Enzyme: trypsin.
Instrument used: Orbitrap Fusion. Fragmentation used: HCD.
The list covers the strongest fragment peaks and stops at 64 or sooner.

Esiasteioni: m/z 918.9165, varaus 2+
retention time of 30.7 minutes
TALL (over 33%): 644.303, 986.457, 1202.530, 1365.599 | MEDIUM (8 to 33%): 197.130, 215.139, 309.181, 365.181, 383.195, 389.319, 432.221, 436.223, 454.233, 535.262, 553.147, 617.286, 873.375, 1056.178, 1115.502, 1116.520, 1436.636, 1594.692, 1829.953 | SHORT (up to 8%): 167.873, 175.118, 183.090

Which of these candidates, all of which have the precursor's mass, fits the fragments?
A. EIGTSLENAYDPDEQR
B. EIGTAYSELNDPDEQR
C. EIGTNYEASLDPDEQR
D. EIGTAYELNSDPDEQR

Answer: B
The b and y ions that match come to 5 for A, 10 for B, 5 for C and 7 for D.

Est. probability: 99%
Fragment ions: y1 (175.118) | a2 (215.139) | b4-H2O (383.195) | y3 (432.221) | b5-H2O (454.233) | y5 (644.303) | y7 (873.375) | y8 (986.457) | y9 (1115.502) | y10 (1202.530) | y11 (1365.599) | y12 (1436.636) | y14 (1594.692)